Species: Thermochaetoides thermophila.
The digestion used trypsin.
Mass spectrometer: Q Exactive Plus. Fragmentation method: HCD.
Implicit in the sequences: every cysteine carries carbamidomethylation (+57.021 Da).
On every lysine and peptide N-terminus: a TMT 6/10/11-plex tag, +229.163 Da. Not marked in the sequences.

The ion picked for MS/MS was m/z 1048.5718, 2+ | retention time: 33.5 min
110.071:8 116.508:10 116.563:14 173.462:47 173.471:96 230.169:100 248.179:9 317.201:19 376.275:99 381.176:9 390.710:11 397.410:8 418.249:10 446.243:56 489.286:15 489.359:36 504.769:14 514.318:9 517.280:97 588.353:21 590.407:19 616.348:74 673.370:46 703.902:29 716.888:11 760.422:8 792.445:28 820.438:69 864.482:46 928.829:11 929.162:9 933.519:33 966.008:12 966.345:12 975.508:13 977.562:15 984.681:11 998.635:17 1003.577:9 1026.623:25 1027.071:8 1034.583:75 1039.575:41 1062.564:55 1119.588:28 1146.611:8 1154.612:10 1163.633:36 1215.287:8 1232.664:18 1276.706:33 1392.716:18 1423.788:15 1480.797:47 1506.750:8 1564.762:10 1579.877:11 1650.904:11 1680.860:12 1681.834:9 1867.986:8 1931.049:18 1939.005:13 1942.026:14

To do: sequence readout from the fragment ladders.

Precursor neutral mass is 2095.129 Da (m/z 1048.5718, charge state 2+).

y fragments, read from the C-terminus, starting with one water and one proton (19.018):
y1 376.275: +357.257 = K(+229.16)
y2 489.359: +113.084 = L/I
y3 590.407: +101.048 = T
y5 864.482: +274.075 = a gap consistent with C(+57.02) + N
y6 977.562: +113.080 = L/I
y7 1034.583: +57.021 = G
y8 1163.633: +129.050 = E
y9 1276.706: +113.073 = L/I
y10 1423.788: +147.082 = F
y11 1480.797: +57.009 = G
y12 1579.877: +99.080 = V
y13 1650.904: +71.027 = A
Taking the last y ion from MH+ leaves 445.23 = a gap consistent with D + T, or E + S, after taking off the terminal +229.16

b series read N-terminus first; origin at a proton (1.007):
b1 317.201: +316.194 = S with the terminal +229.16
b2 446.243: +129.042 = E
b3 517.280: +71.037 = A
b4 616.348: +99.068 = V
b5 673.370: +57.022 = G
b6 820.438: +147.068 = F
b7 933.519: +113.081 = L/I
b8 1062.564: +129.045 = E
b9 1119.588: +57.024 = G
b10 1232.664: +113.076 = L/I
b12 1506.750: +274.086 = a gap consistent with C(+57.02) + N
MH+ minus water minus the last b ion: 571.38 = a stretch of undetermined residues

These singly charged ions give only part of the sequence: SEAVGFLEGL<gap 274.086>TLK. Mass does not tell L from I, so L stands for either.

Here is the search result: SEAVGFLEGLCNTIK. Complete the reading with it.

Gap 274.086 -> C[+57.0215]N (274.074)
Peptide mass: 2095.139 Da (calculated).

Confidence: 0.99
Interpreted peaks: 230.169 is whole tag; 317.201 is b1; 376.275 is y1; 418.249 is a2; 446.243 is b2; 489.286 is a3; 489.359 is y2; 517.280 is b3; 588.353 is a4; 590.407 is y3; 616.348 is b4; 673.370 is b5; 792.445 is a6; 820.438 is b6; 864.482 is y5; 933.519 is b7; 977.562 is y6; 1034.583 is y7; 1039.575 is precursor-H2O++; 1062.564 is b8; 1119.588 is b9; 1146.611 is y8-NH3; 1163.633 is y8; 1232.664 is b10; 1276.706 is y9; 1423.788 is y10; 1480.797 is y11; 1506.750 is b12; 1579.877 is y12; 1650.904 is y13